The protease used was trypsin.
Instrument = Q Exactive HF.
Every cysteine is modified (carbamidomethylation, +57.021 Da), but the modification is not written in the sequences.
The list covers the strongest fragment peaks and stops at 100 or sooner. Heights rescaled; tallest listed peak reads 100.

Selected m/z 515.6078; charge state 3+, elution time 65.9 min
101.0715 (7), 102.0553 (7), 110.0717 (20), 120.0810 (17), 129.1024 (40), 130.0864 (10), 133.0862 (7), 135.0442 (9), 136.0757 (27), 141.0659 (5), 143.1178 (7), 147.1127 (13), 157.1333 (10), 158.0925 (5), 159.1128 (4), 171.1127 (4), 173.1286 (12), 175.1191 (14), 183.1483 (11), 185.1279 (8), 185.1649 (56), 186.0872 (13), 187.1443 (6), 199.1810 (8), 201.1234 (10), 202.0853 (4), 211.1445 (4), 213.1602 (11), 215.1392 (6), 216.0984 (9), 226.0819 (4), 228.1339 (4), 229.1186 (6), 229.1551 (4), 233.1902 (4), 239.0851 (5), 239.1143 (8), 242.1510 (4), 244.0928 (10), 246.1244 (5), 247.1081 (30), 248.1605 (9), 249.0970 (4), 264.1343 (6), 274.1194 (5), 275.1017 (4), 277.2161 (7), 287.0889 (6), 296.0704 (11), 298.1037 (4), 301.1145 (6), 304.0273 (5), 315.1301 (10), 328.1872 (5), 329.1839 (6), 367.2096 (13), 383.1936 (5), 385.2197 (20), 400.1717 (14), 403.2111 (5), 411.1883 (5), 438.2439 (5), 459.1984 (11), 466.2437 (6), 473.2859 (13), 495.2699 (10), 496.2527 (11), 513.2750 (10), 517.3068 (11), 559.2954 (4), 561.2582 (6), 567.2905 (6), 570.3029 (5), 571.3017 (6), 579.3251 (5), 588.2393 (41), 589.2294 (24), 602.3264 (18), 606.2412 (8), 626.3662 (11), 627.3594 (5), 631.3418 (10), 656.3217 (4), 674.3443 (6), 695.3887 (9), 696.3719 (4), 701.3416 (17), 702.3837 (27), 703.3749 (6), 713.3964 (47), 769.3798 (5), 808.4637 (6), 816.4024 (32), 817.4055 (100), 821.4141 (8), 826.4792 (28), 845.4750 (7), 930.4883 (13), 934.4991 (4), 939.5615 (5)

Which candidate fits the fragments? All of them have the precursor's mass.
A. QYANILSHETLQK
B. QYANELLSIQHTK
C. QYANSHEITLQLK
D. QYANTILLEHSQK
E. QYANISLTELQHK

B. Counting the matched b and y ions gives 2 for A, 8 for B, 1 for C, 1 for D and 1 for E.

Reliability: 99%
Ion assignments: y6 at 713.40, b5-H2O at 588.24, y1-H2O at 129.10, y7 at 826.48, immonium Y at 136.08, b5-NH3 at 589.23, immonium H at 110.07, y3 at 385.22, y3-H2O at 367.21, y1 at 147.11, b4-H2O at 459.20, y4-NH3 at 496.25, y5 at 626.37, y4 at 513.28, int ANE at 315.13, y1-NH3 at 130.09, y4-H2O at 495.27, y2 at 248.16, y6-H2O at 695.39, immonium E at 102.06, a1 at 101.07, y7-H2O at 808.46, int SIQ at 329.18, int SIQH at 466.24, a2 at 264.13, y8 at 939.56, b2-H2O at 274.12, b2-NH3 at 275.10, y6-NH3 at 696.37